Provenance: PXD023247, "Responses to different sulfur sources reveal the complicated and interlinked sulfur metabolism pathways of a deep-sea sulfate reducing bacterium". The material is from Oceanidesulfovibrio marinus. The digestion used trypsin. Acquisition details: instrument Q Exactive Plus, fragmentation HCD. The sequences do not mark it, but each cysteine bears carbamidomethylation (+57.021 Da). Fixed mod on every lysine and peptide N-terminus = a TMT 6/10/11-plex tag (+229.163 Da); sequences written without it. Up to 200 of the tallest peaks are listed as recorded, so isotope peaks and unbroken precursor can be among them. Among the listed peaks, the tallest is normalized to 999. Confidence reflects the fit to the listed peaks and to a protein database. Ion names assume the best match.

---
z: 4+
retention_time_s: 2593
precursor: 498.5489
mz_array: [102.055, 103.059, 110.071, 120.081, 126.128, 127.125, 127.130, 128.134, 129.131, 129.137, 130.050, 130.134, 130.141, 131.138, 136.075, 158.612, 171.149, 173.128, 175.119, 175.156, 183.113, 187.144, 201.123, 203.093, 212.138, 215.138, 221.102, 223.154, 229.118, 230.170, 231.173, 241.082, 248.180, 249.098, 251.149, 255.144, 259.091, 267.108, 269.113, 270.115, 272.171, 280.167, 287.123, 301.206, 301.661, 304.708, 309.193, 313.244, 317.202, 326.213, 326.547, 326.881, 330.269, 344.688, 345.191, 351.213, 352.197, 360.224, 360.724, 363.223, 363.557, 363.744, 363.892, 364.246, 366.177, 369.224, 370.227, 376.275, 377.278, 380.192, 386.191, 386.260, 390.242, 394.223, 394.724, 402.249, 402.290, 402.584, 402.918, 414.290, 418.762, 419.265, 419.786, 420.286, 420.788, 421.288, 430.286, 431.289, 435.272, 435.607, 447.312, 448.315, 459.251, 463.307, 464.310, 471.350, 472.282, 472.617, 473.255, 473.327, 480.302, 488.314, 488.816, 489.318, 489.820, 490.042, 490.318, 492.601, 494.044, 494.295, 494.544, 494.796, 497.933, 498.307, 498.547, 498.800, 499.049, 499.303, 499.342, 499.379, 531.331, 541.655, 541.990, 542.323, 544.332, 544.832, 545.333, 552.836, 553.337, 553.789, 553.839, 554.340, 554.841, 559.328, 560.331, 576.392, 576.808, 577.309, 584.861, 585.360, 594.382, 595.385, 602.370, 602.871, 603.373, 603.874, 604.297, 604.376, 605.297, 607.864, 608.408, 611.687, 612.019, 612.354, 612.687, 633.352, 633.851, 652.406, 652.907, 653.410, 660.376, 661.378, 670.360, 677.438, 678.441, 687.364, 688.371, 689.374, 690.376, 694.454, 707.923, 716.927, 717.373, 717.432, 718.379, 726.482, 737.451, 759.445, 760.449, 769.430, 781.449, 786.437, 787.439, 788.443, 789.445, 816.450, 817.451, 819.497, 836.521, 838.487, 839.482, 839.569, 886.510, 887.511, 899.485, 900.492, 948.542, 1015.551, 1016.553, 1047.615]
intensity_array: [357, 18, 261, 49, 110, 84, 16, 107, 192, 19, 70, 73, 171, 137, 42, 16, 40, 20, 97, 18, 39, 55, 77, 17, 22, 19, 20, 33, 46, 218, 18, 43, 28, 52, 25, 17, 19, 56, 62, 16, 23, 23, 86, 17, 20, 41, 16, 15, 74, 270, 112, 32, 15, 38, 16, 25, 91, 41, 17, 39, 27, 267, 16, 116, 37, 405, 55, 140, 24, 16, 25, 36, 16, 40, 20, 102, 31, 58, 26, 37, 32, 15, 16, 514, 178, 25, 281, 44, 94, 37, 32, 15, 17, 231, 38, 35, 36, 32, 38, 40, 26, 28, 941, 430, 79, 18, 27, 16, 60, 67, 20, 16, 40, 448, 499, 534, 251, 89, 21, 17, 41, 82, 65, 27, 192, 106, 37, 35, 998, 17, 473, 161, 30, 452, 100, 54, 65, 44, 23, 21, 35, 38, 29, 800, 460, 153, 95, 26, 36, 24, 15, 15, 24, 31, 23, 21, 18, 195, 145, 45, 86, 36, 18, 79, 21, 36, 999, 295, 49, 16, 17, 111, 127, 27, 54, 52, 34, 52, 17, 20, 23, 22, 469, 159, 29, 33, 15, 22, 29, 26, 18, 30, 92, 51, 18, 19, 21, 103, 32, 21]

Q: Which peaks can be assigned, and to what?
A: E immonium = 102.055 | E immonium iso1 = 103.059 | H immonium = 110.071 | reporter = 126.128 | reporter = 127.125 | reporter = 127.130 | reporter = 128.134 | reporter = 129.131 | reporter = 129.137 | reporter = 130.134 | reporter = 130.141 | reporter = 131.138 | y1 = 175.119 | int. EV-CO = 201.123 | int. HL-CO = 223.154 | int. EV = 229.118 | tag ion = 230.170 | tag ion iso1 = 231.173 | int. EE-H2O = 241.082 | int. EH-H2O = 249.098 | int. HL = 251.149 | y2-NH3 = 255.144 | int. EE = 259.091 | int. EH = 267.108 | y2 = 272.171 | b1 = 317.202 | y6 3+ = 326.213 | y6 3+ iso1 = 326.547 | y6 3+ iso2 = 326.881 | y3-H2O = 351.213 | y3-NH3 = 352.197 | y4 2+ = 363.744 | y4 2+ iso1 = 364.246 | int. VEH = 366.177 | y3 = 369.224 | y3 iso1 = 370.227 | int. EHL = 380.192 | y8 3+ = 402.249 | a2 = 402.290 | y8 3+ iso1 = 402.584 | y8 3+ iso2 = 402.918 | y5 2+ = 420.286 | y5 2+ iso1 = 420.788 | y5 2+ iso2 = 421.288 | b2 = 430.286 | b2 iso1 = 431.289 | y9 3+ = 435.272 | y9 3+ iso1 = 435.607 | int. LK = 471.350 | y6-NH3 2+ = 480.302 | y6 2+ = 488.816 | y6 2+ iso1 = 489.318 | y6 2+ iso2 = 489.820 | y6 2+ iso3 = 490.318 | parent-H2O 4+ = 494.044 | parent-NH3 4+ = 494.295 | parent-NH3 4+ iso1 = 494.544 | parent-NH3 4+ iso2 = 494.796 | parent 4+ = 498.547 | parent 4+ iso1 = 498.800 | parent 4+ iso2 = 499.049 | parent 4+ iso3 = 499.303 | a3 = 531.331 | b10 3+ = 541.655 | b10 3+ iso1 = 541.990 | b10 3+ iso2 = 542.323 | y7-H2O 2+ = 544.332 | y7-H2O 2+ iso1 = 544.832 | y7-H2O 2+ iso2 = 545.333 | y7 2+ = 553.337 | y7 2+ iso1 = 553.839 | y7 2+ iso2 = 554.340 | y7 2+ iso3 = 554.841 | b3 = 559.328 | b3 iso1 = 560.331 | b8 2+ = 576.808 | b8 2+ iso1 = 577.309 | y8 2+ = 602.871 | y8 2+ iso1 = 603.373 | y8 2+ iso2 = 603.874 | y8 2+ iso3 = 604.376 | int. HLK = 608.408 | b9 2+ = 633.352 | b9 2+ iso1 = 633.851 | y9 2+ = 652.406 | y9 2+ iso1 = 652.907 | y9 2+ iso2 = 653.410 | a4 = 660.376 | a4 iso1 = 661.378 | b4-H2O = 670.360 | b4 = 688.371 | b4 iso1 = 689.374 | b4 iso2 = 690.376 | y10-H2O 2+ = 707.923 | y10 2+ = 716.927 | y10 2+ iso1 = 717.432 | y4 = 726.482 | int. EHLK = 737.451 | a5 = 759.445 | a5 iso1 = 760.449 | b5-H2O = 769.430 | y11 2+ = 781.449 | b5 = 787.439 | b5 iso1 = 788.443 | b5 iso2 = 789.445 | y5 = 839.569 | b6 = 886.510 | b6 iso1 = 887.511 | b7 = 1015.551 | b7 iso1 = 1016.553

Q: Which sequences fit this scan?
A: {"SLEEVVEHLKPPR": 0.99}

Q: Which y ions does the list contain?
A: y1, y2, y3, y4, y5, y6, y7, y8, y9, y10 and y11.